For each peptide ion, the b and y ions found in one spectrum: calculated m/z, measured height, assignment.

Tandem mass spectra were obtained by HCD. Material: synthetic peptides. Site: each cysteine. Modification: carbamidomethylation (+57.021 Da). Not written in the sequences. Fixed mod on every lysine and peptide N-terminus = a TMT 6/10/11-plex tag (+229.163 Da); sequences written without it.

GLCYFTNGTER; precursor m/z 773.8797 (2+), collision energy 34
175.119 100 y1
287.192 41 b1
304.162 8 y2
400.276 45 b2
405.209 4 y3
462.231 12 y4
560.306 45 b3
576.274 11 y5
677.321 13 y6
723.370 46 b4
824.390 18 y7
870.438 38 b5
971.486 19 b6
987.453 17 y8
1085.529 14 b7
1142.550 8 b8
1147.484 22 y9
1243.598 7 b9
1260.568 11 y10
1372.641 18 b10

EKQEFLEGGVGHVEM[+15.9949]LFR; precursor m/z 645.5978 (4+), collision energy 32
175.119 11 y1
322.187 3 y2
358.739 3 b2^2
359.213 2 b1
405.713 2 y6^2
422.768 2 b3^2
435.271 3 y3
474.242 21 y7^2
487.290 11 b4^2
502.753 21 y8^2
552.287 3 y9^2
560.824 15 b5^2
580.798 2 y10^2
582.307 7 y4
590.658 63 b12^3
609.308 11 y11^2
617.366 19 b6^2
623.681 20 b13^3
666.695 19 b14^3
673.830 2 y12^2
681.887 23 b7^2
710.398 10 b8^2
711.349 33 y5
715.707 15 b15^3
738.909 72 b9^2
741.059 2 y17^3
753.401 8 b16^3
788.443 36 b10^2
802.424 4 b17^3
803.906 2 y14^2
810.418 32 y6
816.953 100 b11^2
885.483 7 b12^2
947.477 5 y7
1004.498 9 y8
1217.609 2 y11
1476.810 1 b9

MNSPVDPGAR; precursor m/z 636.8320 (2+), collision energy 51
175.119 52 y1
246.156 4 y2
303.178 4 y3
361.211 23 b1
400.230 100 y4
475.254 24 b2
562.286 16 b3
614.326 1 y6
659.338 1 b4
758.407 1 b5
873.434 2 b6

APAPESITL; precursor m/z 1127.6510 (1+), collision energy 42
233.150 9 y2
301.207 100 b1
398.260 37 b2
469.297 28 b3
659.361 1 y6
695.393 8 b5
782.425 4 b6

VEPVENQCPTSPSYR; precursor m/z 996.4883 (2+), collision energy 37
175.119 24 y1
329.239 67 b1
338.182 5 y2
425.214 2 y3
458.281 100 b2
522.267 27 y4
555.334 12 b3
609.299 11 y5
654.402 19 b4
710.347 4 y6
783.445 21 b5
807.400 31 y7
897.488 14 b6
967.430 13 y8
1025.547 15 b7
1095.489 10 y9
1185.577 15 b8
1209.532 23 y10
1338.574 13 y11
1437.643 7 y12
1470.710 3 b11
1534.695 69 y13
1663.738 22 y14